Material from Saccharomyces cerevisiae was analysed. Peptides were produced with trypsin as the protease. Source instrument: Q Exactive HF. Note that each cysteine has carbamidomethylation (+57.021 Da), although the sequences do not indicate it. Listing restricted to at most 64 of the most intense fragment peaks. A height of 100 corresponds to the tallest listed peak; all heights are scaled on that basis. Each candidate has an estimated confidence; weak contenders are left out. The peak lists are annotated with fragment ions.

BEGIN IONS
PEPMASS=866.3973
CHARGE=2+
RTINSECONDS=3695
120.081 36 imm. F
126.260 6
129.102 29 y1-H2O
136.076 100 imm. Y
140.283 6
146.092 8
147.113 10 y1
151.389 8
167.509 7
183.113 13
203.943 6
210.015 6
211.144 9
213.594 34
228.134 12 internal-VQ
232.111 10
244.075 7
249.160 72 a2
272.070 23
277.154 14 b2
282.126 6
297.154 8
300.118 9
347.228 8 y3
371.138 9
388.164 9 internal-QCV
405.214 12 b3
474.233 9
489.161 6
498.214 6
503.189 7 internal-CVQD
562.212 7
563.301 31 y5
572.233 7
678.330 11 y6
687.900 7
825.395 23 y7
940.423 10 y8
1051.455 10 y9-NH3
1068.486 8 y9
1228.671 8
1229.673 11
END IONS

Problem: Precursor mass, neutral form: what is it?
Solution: First m/z − 1.00728, then × 2: 1730.780 Da.

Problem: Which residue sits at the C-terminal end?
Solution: K (lysine).

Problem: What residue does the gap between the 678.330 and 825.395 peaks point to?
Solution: The gap equals 147.065 and corresponds to phenylalanine (F), which has a residue mass of 147.068.

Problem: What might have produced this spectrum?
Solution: YLQCVQDFDSETVK
Assignment confidence: high, 99%

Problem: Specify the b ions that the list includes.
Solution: b2 and b3.

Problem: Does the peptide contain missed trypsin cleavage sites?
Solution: No site was missed.

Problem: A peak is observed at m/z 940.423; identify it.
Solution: Peak m/z 940.423 -> y8: the last 8 residues (DFDSETVK), charge 1+.

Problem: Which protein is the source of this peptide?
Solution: Reduced viability upon starvation protein 161 (RVS161, P25343), residues 93 to 106.